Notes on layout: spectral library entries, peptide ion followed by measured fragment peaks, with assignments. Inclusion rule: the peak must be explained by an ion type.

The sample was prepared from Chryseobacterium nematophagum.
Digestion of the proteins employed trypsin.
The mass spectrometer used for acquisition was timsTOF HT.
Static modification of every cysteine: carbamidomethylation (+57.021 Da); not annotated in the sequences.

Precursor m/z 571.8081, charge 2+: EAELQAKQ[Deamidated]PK
- 1142.598; 84 <prec>
- 1013.556; 28 <y(9)>
- 942.525; 44 <y(8)>
- 924.519; 19 <y(8)-H2O>
- 899.443; 32 <b(8)>
- 881.440; 29 <b(8)-H2O>
- 813.482; 100 <y(7)>
- 700.399; 77 <y(6)>
- 683.371; 30 <y(6)-NH3>
- 624.300; 16 <b(6)-H2O>
- 562.805; 41 <prec-H2O(2+)>
- 553.261; 8 <b(5)-H2O>
- 501.306; 20 <y(4)>
- 471.772; 14 <y(8)(2+)>
- 457.240; 31 <internal QAKQ[Deamidated]>
- 442.232; 19 <internal AELQ>
- 425.204; 9 <b(4)-H2O>
- 407.244; 18 <y(7)(2+)>
- 373.212; 15 <y(3)>
- 355.195; 44 <y(3)-H2O>
- 330.127; 23 <b(3)>
- 312.118; 15 <b(3)-H2O>
- 244.165; 28 <y(2)>
Match probability: 0.99